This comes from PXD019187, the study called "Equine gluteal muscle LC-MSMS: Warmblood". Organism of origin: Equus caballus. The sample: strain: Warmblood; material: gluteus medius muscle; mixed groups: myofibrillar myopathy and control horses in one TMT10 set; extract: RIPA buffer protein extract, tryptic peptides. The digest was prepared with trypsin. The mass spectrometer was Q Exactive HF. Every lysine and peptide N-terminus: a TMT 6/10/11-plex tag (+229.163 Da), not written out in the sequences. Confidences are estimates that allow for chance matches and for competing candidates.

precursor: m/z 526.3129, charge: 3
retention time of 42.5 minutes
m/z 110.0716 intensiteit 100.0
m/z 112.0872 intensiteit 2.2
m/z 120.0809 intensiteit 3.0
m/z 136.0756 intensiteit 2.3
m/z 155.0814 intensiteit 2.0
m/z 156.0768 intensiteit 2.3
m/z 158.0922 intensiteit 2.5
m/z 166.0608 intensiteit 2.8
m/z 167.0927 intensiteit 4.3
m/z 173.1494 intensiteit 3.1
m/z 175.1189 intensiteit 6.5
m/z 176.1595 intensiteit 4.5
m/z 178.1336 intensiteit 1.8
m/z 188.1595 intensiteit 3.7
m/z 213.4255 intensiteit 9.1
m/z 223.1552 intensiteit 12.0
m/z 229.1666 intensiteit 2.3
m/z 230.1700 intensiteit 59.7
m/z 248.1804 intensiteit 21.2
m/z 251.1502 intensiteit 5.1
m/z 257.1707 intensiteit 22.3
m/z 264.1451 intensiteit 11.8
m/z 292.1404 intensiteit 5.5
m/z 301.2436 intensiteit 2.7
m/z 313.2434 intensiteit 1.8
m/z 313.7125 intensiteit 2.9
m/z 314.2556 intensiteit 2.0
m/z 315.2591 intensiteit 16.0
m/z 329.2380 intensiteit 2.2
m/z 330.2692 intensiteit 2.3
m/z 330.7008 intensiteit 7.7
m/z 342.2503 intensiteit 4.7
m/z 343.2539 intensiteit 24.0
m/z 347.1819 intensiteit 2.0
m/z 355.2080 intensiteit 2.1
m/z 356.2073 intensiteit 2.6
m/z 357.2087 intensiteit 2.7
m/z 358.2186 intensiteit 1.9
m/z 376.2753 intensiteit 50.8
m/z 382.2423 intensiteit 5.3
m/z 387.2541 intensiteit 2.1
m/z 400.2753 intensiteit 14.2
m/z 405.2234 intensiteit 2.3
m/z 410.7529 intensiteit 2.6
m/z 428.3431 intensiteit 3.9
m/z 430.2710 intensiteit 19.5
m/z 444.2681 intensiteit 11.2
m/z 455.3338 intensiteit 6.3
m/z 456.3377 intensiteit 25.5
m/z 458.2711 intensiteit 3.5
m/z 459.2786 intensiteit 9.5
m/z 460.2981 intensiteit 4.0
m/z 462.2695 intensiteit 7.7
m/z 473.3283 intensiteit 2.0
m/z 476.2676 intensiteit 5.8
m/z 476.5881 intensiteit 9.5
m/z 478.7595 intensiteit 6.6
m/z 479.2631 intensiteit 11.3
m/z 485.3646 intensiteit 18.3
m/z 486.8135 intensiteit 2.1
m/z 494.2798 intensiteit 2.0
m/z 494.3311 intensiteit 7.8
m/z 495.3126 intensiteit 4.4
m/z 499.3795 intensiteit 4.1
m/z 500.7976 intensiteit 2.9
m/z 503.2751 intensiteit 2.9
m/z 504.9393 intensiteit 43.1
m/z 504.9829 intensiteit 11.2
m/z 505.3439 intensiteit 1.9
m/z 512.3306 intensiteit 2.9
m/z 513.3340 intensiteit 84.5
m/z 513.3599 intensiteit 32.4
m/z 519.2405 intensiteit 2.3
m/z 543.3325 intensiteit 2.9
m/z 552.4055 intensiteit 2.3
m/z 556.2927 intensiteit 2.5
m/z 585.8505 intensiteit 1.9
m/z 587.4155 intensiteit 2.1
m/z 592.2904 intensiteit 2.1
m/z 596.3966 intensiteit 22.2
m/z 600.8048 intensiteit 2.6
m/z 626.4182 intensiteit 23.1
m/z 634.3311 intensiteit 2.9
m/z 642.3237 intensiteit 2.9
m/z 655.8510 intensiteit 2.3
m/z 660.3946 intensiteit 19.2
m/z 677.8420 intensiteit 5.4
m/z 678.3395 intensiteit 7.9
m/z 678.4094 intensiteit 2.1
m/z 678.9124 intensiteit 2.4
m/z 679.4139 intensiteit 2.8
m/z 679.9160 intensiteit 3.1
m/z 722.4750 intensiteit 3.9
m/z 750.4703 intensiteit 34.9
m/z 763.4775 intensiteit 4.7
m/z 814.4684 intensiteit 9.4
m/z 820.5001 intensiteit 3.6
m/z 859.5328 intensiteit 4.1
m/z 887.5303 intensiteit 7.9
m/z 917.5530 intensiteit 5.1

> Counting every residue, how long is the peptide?
Residues: 10.

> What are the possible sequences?
  IGIM[+15.9949]PGHIHK	99%

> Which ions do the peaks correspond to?
376.2753  y1
513.3340  y2
257.1707  y2^2
626.4182  y3
313.7125  y3^2
763.4775  y4
382.2423  y4^2
820.5001  y5
410.7529  y5^2
917.5530  y6
459.2786  y6^2
343.2539  b1
400.2753  b2
513.3599  b3
660.3946  b4
814.4684  b6
476.2676  b7^2
596.3966  b4-64
750.4703  b6-64
887.5303  b7-64
315.2591  a1
485.3646  a3
504.9829  p-64^3
155.0814  int PG
223.1552  int HI-28
251.1502  int HI
292.1404  int PGH
405.2234  int PGHI
110.0716  imm. H
230.1700  intact tag